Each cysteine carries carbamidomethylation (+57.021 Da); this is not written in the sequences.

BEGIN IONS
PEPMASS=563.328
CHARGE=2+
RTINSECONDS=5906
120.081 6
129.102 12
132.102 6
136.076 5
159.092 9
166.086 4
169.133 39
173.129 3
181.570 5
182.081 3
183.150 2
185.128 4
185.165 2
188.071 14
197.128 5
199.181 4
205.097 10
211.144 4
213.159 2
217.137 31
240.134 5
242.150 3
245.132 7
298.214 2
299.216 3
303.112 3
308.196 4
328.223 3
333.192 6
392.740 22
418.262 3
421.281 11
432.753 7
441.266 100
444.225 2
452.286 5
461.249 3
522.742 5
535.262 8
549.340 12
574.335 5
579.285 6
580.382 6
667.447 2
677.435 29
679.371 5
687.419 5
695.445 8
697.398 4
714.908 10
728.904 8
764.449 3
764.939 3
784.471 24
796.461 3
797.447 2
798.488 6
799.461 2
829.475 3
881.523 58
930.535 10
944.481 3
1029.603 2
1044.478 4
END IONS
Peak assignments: [(205.097, "y1"), (333.192, "y2"), (461.249, "y3"), (574.335, "y4"), (687.419, "y5"), (784.471, "y6"), (392.740, "y6^2+"), (881.523, "y7"), (441.266, "y7^2+"), (245.132, "b2"), (444.225, "y3-NH3"), (432.753, "y7-NH3^2+"), (217.137, "a2"), (183.150, "PL-CO internal"), (211.144, "PL internal"), (242.150, "IQ internal"), (308.196, "PPL internal"), (421.281, "PPLI internal"), (452.286, "PLIQ internal"), (549.340, "PPLIQ internal"), (580.382, "PLIQK internal"), (677.435, "PPLIQK internal"), (159.092, "imm. W")]
First choice: LMPPLIQKW
Est. probability: 0.99
Also possible: none close
Modified residues: none
Formula: C55H88N12O11S
Calculated monoisotopic mass: 1124.6416 Da
Explained intensity: 61%
Bond coverage: 7 of 8
Precursor neutral mass: 1124.641 Da
Residues whose order the peaks leave open: L1-M2

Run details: The biological material was derived from Homo sapiens. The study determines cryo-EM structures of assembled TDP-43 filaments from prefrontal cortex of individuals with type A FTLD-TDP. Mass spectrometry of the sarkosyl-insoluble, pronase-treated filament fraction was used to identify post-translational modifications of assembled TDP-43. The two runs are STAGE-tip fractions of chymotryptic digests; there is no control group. Sarkosyl-insoluble, pronase-treated TDP-43 filaments dissolved in HFIP, reduced, alkylated, chymotrypsin-digested, STAGE-tip fractionated; nanoLC C18 (HSS T3) on Orbitrap Eclipse, DDA HCD MS2. Digestion was done with chymotrypsin. Acquisition details: instrument Orbitrap Eclipse, fragmentation HCD.